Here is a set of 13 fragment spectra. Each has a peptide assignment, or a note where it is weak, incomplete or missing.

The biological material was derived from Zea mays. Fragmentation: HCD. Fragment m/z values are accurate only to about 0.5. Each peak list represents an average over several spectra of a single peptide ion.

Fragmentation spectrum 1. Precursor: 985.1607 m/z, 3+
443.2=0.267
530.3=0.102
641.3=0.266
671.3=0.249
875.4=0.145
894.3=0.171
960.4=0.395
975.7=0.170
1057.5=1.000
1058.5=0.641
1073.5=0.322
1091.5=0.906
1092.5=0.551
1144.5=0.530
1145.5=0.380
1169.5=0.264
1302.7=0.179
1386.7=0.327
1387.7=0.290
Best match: IHTPTDEVVVPYDTLESPPEGTEATKK
Posterior probability: 0.60
Peak annotations: b8-H2O = 875.4, y9 = 960.4, y10 = 1057.5, y10 iso1 = 1058.5, b10-H2O = 1073.5, b10 = 1091.5, b10 iso1 = 1092.5, y11 = 1144.5, y11 iso1 = 1145.5, y13 = 1386.7, y13 iso1 = 1387.7

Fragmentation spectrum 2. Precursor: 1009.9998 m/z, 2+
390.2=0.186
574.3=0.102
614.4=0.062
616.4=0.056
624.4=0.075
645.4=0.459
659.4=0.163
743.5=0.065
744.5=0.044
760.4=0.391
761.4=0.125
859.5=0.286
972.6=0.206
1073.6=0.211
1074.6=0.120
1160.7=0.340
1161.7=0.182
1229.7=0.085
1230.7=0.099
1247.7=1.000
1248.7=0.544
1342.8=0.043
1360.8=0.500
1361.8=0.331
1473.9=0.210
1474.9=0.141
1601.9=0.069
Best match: GVTC[Carbamidomethyl]QLISSTLVDANNGNR
Posterior probability: 0.99
Molecular formula: C81H139N27O31S
Residues whose order the peaks leave open: G1-C4, L11-V12, N15-R19
Peak annotations: a4 = 390.2, y5 = 574.3, y12²⁺ = 624.4, y6 = 645.4, b6 = 659.4, y7-NH3 = 743.5, y7 = 760.4, y7 iso1 = 761.4, y8 or b8 = 859.5, y9 = 972.6, y10 = 1073.6, y10 iso1 = 1074.6, y11 = 1160.7, y11 iso1 = 1161.7, y12-H2O = 1229.7, y12-NH3 = 1230.7, y12 = 1247.7, y12 iso1 = 1248.7, y13-H2O = 1342.8, y13 = 1360.8, y13 iso1 = 1361.8, y14 = 1473.9, y14 iso1 = 1474.9, y15 = 1601.9

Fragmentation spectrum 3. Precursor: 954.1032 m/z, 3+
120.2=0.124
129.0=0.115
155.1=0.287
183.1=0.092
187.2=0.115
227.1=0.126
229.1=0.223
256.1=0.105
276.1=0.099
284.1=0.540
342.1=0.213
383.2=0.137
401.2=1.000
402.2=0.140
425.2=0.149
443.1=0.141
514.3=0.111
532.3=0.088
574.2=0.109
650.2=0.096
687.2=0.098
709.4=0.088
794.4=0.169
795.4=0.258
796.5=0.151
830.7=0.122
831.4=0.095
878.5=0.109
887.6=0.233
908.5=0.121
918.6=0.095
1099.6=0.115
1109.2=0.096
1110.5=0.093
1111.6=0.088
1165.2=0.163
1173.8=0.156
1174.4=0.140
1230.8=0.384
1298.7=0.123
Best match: KC[Carbamidomethyl]VAHLTGEGNAFC[Carbamidomethyl]DLPEDTMLPGEV
Posterior probability: 0.60
Peak annotations: imm. F = 120.2, y2-H2O = 229.1, y4-H2O = 383.2, y4 = 401.2, y4 iso1 = 402.2, y5 = 514.3, b6 = 709.4, b15²⁺ = 830.7, b16-H2O²⁺ = 878.5, b16²⁺ = 887.6, b20-H2O²⁺ = 1099.6, b21-H2O²⁺ = 1165.2, b21²⁺ = 1174.4, b22²⁺ = 1230.8, b24-H2O²⁺ = 1298.7

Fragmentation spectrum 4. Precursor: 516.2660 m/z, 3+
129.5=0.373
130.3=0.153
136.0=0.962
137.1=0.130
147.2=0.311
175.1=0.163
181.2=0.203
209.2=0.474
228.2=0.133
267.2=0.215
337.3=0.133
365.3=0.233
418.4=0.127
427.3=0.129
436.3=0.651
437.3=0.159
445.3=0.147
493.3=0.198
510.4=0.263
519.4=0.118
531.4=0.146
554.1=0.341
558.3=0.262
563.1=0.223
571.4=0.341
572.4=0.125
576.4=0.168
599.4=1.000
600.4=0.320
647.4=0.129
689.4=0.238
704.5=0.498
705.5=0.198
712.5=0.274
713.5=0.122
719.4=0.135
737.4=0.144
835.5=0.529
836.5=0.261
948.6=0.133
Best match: HAGVAYIMGHSYIK
Posterior probability: 0.99
Molecular formula: C71H107N19O18S
Residues whose order the peaks leave open: H1-A2, G3-V4, Y12-I13
Peak annotations: imm. Y = 136.0, y1 = 147.2, a2 = 181.2, b2 = 209.2, a4 = 337.3, b4 = 365.3, y7²⁺ or b5-H2O = 418.4, b5 = 436.3, b5 iso1 = 437.3, y4-NH3 = 493.3, y4 = 510.4, b10²⁺ = 519.4, b11-H2O²⁺ = 554.1, b11²⁺ = 563.1, a6 = 571.4, b6 = 599.4, b6 iso1 = 600.4, y5 = 647.4, y6 = 704.5, b7 = 712.5, b7 iso1 = 713.5, y7 = 835.5, y7 iso1 = 836.5, y8 = 948.6

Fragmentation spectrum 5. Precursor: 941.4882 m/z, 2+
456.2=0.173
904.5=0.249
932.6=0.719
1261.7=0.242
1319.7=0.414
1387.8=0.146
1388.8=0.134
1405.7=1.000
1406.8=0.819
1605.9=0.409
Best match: IYSISGDTLTEEALLEK
Posterior probability: 0.90
Molecular formula: C83H136N18O31
Residues whose order the peaks leave open: I1-Y2, S3-I4, S5-G6, D7-K17
Peak annotations: y11 = 1261.7, y13-H2O = 1387.8, y13-H2O iso1 = 1388.8, y13 = 1405.7, y13 iso1 = 1406.8, y15 = 1605.9

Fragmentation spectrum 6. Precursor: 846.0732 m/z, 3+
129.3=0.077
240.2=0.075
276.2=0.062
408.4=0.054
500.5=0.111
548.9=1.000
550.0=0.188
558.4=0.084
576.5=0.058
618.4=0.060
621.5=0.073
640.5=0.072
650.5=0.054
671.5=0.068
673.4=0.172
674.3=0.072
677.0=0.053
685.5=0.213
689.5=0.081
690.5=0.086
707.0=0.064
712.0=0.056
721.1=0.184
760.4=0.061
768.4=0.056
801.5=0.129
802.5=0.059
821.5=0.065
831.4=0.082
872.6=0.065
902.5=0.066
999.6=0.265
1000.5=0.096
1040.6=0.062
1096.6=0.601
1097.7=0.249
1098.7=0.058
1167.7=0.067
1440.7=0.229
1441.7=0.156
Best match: [Acetyl]-KEEEDKPAAEEAAPPAAAAAAAEEK
Posterior probability: 0.55
Also possible: K[Acetyl]EEEDKPAAEEAAPPAAAAAAAEEK - 0.35; KEEEDK[Acetyl]PAAEEAAPPAAAAAAAEEK - 0.05
Peak annotations under the best match: y2 = 276.2, y11²⁺ = 500.5, y12²⁺ = 548.9, b4 = 558.4, y6 = 618.4, y7-H2O = 671.5, b5 = 673.4, b5 iso1 = 674.3, b12²⁺ = 685.5, y7 = 689.5, b13-H2O²⁺ = 712.0, b13²⁺ = 721.1, y8 = 760.4, b6 = 801.5, b6 iso1 = 802.5, y9 = 831.4, y10 = 902.5, y11 = 999.6, y11 iso1 = 1000.5, b9 = 1040.6, y12 = 1096.6, y12 iso1 = 1097.7, y13 = 1167.7, b13 = 1440.7, b13 iso1 = 1441.7

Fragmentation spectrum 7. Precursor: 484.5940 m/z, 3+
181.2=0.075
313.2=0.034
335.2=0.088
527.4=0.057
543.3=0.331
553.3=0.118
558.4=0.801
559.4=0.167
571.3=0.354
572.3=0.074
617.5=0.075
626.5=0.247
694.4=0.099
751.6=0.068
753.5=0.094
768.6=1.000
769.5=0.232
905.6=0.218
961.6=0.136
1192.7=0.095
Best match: ISMSQHPLPTVNK
Posterior probability: 0.90
Molecular formula: C63H106N18O19S
Residues whose order the peaks leave open: I1-S2, M3-Q5, P7-L8, P9-K13
Peak annotations: y5 = 558.4, y5 iso1 = 559.4, y11-H2O²⁺ = 617.5, y11²⁺ = 626.5, y7-NH3 = 751.6, a7 = 753.5, y7 = 768.6, y7 iso1 = 769.5, y8 = 905.6

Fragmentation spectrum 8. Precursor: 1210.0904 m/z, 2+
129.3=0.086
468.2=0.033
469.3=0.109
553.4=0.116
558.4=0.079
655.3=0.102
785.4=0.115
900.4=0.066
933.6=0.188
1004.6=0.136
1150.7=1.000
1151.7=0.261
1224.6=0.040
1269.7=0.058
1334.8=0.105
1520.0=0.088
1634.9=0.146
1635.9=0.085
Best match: GQDADANIDANAIPLEEEHVVAK
Posterior probability: 0.90
Molecular formula: C102H163N29O39
Residues whose order the peaks leave open: G1-A6, N7-I8, A10-N11, A12-I13, P14-E18, H19-K23
Peak annotations: b5-H2O = 469.3, y5 = 553.4, b6 = 558.4, b7-NH3 = 655.3, b8 = 785.4, b9 = 900.4, y10 = 1150.7, y10 iso1 = 1151.7, b13 = 1269.7, y12 = 1334.8, y14 = 1520.0, y15 = 1634.9, y15 iso1 = 1635.9

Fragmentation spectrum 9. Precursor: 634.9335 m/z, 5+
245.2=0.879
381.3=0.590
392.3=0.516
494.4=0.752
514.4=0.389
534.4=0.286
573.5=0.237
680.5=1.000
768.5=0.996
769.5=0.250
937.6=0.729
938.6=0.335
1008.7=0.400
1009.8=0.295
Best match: GEAAKN[Deamidated]GAAAADGHKPGPVPFFAAGISSVLHPK
Posterior probability: 0.60
Peak annotations: y3 = 381.3, y4 = 494.4, b13-H2O²⁺ or b18³⁺ = 534.4, y6 = 680.5, y9 = 937.6, y9 iso1 = 938.6, y10 = 1008.7, y10 iso1 = 1009.8

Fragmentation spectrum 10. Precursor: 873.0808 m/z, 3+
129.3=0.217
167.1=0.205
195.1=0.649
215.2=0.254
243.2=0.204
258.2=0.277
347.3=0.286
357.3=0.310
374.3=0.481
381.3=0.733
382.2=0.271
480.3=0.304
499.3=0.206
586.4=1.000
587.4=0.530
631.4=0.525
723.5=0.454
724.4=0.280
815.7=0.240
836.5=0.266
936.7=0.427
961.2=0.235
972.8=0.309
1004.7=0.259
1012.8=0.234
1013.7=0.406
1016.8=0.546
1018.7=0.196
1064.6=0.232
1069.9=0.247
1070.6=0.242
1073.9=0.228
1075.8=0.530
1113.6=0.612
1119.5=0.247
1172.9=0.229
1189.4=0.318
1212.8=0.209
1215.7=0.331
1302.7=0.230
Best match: GHWVLGNTEEEDSVDLLHPDGAAR
Posterior probability: 0.90
Molecular formula: C112H169N33O40
Residues whose order the peaks leave open: G1-H2, L5-E10, E11-V14, D15-L16, P19-D20, G21-R24
Peak annotations: a2 = 167.1, b2 = 195.1, y4-NH3 = 357.3, y4 = 374.3, b3 = 381.3, b3 iso1 = 382.2, b4 = 480.3, y14³⁺ = 499.3, y6 = 586.4, y7 = 723.5, y7 iso1 = 724.4, y8 = 836.5, b18²⁺ = 1016.8, y10 = 1064.6, y20²⁺ = 1069.9, b20-H2O²⁺ = 1113.6, y21²⁺ = 1119.5

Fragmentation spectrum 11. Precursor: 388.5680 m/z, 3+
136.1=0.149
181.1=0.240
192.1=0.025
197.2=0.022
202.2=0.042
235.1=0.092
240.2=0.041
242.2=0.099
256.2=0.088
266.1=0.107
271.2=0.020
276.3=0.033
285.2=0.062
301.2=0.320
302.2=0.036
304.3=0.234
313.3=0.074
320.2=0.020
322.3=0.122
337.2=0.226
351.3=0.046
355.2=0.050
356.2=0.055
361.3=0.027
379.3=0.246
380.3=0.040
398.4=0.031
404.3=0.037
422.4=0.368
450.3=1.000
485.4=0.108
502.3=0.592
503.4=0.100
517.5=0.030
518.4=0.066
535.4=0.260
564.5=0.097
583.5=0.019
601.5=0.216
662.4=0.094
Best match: HALGAIVIANGK
Posterior probability: 0.90
Molecular formula: C52H90N16O14
Residues whose order the peaks leave open: H1-L3, I8-K12
Peak annotations: a2 = 181.1, y6²⁺ = 301.2, b3-H2O = 304.3, b3 = 322.3, a4 = 351.3, b4-H2O = 361.3, b4 = 379.3, b4 iso1 = 380.3, b5 = 450.3, y5-NH3 = 485.4, y5 = 502.3, y5 iso1 = 503.4, y6 = 601.5, b7 = 662.4

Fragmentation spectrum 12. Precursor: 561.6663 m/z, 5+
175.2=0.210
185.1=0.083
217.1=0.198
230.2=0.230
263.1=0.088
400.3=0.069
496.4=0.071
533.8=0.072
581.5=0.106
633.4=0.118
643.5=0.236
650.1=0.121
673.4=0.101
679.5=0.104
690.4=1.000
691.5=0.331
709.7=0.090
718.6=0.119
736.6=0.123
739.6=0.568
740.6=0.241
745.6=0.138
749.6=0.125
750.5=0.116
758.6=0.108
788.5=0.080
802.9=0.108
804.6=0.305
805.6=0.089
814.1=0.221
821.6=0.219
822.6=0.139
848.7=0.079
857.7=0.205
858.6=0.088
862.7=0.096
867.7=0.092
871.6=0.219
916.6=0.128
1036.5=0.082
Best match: FDTNEGRDTFWHSSAHILGESLER
Posterior probability: 0.90
Molecular formula: C122H178N36O41
Residues whose order the peaks leave open: F1-D2, T3-T9, F10-W11, S13-H16, E20-E23
Peak annotations: y1 = 175.2, b2 = 263.1, y3-NH3 = 400.3, y5 = 633.4, y12²⁺ = 650.1, y6-NH3 = 673.4, y6 = 690.4, y6 iso1 = 691.5, y13²⁺ = 718.6, b13-H2O²⁺ = 788.5, b15-H2O²⁺ = 867.7, y8 = 916.6, b9 = 1036.5

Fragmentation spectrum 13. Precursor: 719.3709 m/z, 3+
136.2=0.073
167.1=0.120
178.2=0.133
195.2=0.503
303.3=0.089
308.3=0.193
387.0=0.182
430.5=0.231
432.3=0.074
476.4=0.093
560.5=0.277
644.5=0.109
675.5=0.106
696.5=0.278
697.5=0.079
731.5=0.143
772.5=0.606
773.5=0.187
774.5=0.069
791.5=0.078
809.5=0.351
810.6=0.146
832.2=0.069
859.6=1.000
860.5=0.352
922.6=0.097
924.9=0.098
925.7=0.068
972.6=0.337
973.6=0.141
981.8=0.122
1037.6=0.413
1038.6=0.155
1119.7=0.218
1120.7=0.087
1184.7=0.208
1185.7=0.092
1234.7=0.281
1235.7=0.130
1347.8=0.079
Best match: GHLSVSDLLDFISPDQERK
Posterior probability: 0.99
Molecular formula: C94H150N26O32
Residues whose order the peaks leave open: G1-H2, S4-V5, S6-D7, D15-Q16, R18-K19
Peak annotations: a2 = 167.1, b2-NH3 = 178.2, b2 = 195.2, y2 = 303.3, b3 = 308.3, y6²⁺ = 387.0, y7²⁺ = 430.5, y3 = 432.3, b5-H2O = 476.4, y4 or y9²⁺ = 560.5, y5 = 675.5, b7 = 696.5, b7 iso1 = 697.5, y6 = 772.5, y6 iso1 = 773.5, b8-H2O = 791.5, b8 = 809.5, b8 iso1 = 810.6, y14²⁺ = 832.2, y7 = 859.6, y7 iso1 = 860.5, b9 = 922.6, y16²⁺ = 924.9, y8 = 972.6, y8 iso1 = 973.6, y17²⁺ = 981.8, b10 = 1037.6, b10 iso1 = 1038.6, y9 = 1119.7, y9 iso1 = 1120.7, b11 = 1184.7, b11 iso1 = 1185.7, y10 = 1234.7, y10 iso1 = 1235.7, y11 = 1347.8